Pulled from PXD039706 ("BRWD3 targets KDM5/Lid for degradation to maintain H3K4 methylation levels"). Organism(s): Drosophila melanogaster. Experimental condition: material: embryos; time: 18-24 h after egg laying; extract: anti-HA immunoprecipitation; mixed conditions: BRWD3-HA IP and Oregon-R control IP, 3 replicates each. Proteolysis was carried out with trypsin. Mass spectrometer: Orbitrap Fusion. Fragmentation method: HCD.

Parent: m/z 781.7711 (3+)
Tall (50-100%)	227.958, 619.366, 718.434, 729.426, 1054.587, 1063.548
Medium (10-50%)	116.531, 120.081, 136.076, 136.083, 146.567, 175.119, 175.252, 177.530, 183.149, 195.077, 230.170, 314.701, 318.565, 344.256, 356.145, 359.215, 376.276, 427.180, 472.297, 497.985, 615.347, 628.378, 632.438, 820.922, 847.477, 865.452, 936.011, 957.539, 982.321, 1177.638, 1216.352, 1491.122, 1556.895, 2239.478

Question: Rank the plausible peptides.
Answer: [+229.1629]-ELFVETDILPLDTPAATIR
Match confidence: firm, 99%
Competing matches: n/a

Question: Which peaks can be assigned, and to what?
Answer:
175.119,y1
628.378,y6
729.426,y7
957.539,y9
1054.587,y10
359.215,b1
472.297,b2
619.366,b3
718.434,b4
847.477,b5
1063.548,b7
120.081,imm. F
230.170,tag ion

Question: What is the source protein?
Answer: GMP synthase (glutamine-hydrolyzing) (bur, Q8WSN4), residues 38 to 56; the same sequence is also encoded elsewhere (other genes: 1).

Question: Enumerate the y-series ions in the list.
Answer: y1, y6, y7, y9 and y10.

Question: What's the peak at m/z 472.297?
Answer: m/z 472.297 is identified as b2, representing the first 2 residues (EL), charge 1+.